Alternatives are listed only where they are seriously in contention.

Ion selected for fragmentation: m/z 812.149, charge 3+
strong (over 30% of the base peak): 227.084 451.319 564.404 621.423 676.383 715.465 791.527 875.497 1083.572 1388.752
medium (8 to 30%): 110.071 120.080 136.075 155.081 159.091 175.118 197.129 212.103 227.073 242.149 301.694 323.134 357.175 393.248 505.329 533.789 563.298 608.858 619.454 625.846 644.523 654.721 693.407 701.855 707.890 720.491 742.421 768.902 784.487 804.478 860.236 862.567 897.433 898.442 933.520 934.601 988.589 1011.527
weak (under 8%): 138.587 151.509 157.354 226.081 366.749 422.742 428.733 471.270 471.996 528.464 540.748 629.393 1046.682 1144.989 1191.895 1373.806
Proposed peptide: EEIK[+304.2071]EVLAGDIAAAVGLK[+304.2071]
Confidence: 0.99
Competing matches: nothing close
PTMs: a TMTpro tag on K4 and a TMTpro tag on K18
Monoisotopic mass: 2433.4340 Da
Share of listed intensity explained: 37%
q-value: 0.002
Order taken from the database: E1-K4, V6-A8, G9-D10, I11-A12
Interpreted peaks:
621.42 y3
451.32 y1
1388.75 b10
791.53 y5
564.40 y2
720.49 y4
933.52 b5
862.57 y6
804.48 b4
242.15 internal LAG
608.86 b8^2+
357.18 internal LAGD
742.42 b11-H2O^2+
1046.68 y8

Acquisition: Protease used: trypsin. Mass spectrometer used: Orbitrap Exploris 480. Where isotope peaks gave a fragment's charge, it was converted to its singly charged m/z.